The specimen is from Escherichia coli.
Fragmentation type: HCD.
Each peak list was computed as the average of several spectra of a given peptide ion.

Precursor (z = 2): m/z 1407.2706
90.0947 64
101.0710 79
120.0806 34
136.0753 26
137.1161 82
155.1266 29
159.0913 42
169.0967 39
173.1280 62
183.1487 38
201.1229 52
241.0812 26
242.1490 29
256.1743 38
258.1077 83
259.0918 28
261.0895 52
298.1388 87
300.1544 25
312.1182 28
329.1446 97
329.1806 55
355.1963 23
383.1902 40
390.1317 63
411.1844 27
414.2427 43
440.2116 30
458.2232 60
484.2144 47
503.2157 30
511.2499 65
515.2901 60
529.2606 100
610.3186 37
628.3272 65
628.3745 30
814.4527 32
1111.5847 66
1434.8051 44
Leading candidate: SLQEAVMEEIIK[+8.0142]PILPAEWLTSATK[+8.0142], probability 99%
Mods: a heavy SILAC label on K12 and a heavy SILAC label on K25; Chemical formula: C115[13C]12H209N25[15N]4O39S; Monoisotopic mass: 2812.5267 Da; Matched intensity: 86%; Bond coverage: 13 of 24; From protein: S-adenosylmethionine synthase (metK, P0A817); Species: Escherichia coli
Marked peaks: 101.0710 [immonium Q], 137.1161 [y1-H2O], 155.1266 [y1], 159.0913 [immonium W], 169.0967 [internal PA], 173.1280 [a2], 201.1229 [b2], 241.0812 [internal EE-H2O], 242.1490 [internal LQ], 256.1743 [y2], 258.1077 [internal QE], 259.0918 [internal EE], 261.0895 [internal ME], 298.1388 [internal PAE], 300.1544 [internal EAV], 329.1446 [internal QEA], 329.1806 [b3], 390.1317 [internal MEE], 414.2427 [y4], 440.2116 [b4-H2O], 458.2232 [b4], 484.2144 [internal PAEW], 503.2157 [internal MEEI], 511.2499 [b5-H2O], 515.2901 [y5], 529.2606 [b5], 610.3186 [b6-H2O], 628.3272 [b6], 628.3745 [y6], 814.4527 [y7], 1111.5847 [y10], 1434.8051 [y13]